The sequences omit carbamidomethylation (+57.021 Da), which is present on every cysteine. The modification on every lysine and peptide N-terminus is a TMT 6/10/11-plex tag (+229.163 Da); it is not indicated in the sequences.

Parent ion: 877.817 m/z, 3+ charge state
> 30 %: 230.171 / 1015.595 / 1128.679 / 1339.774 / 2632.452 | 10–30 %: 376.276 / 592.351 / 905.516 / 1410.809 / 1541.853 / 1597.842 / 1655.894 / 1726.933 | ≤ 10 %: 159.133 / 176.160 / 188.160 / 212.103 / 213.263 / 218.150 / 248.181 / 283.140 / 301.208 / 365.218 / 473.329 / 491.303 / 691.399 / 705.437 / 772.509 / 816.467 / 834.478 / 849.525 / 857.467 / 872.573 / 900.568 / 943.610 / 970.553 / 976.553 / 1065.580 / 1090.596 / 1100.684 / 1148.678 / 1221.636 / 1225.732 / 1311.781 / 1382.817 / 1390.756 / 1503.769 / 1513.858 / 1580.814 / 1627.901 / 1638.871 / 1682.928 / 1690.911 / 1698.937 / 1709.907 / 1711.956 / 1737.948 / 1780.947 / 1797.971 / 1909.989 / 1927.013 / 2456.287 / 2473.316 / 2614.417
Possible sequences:
- ANKQDLPNAMNAAEITDK (confidence 99%)
Chemical formula: C104[13C]12H194N27[15N]3O36S
Calculated mass: 2630.4306 Da
Cleavages seen: 16 of 17
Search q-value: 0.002
Neutral mass: 2630.429 Da
Specificity: one end was not made by the enzyme
Order not fixed by the main ion series: N2-K3
Matched peaks: 1015.595 b5, 1339.774 b8, 230.171 cleaved tag, 1128.679 b6, 376.276 y1, 1410.809 b9, 1655.894 b11, 592.351 y3, 905.516 y6, 1726.933 b12, 1541.853 b10, 1382.817 a9, 834.478 y5, 705.437 y4, 1090.596 y8, 491.303 y2, 976.553 y7, 1797.971 b13, 1225.732 b7, 283.140 internal-PNA, 1927.013 b14, 1311.781 a8, 1503.769 y12, 1638.871 b11-17, 1221.636 y9, 900.568 b4, 1100.684 a6, 212.103 internal-PN, 772.509 b3, 1627.901 a11, 872.573 a4, 1698.937 a12, 1513.858 a10, 1909.989 b14-17, 816.467 y5-18, 301.208 b1, 1780.947 b13-17, 1709.907 b12-17

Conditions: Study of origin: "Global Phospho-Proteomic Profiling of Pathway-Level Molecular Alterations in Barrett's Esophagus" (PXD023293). The specimen is from Homo sapiens. Recorded for this sample: material: esophageal biopsy; multiplexed: Barrett's esophagus, paired adjacent normal and non-Barrett's control biopsies. Cleavage enzyme: trypsin. The measurements were made on Q Exactive HF-X. Fragment m/z values are singly charged equivalents where a charge could be assigned, and as recorded otherwise.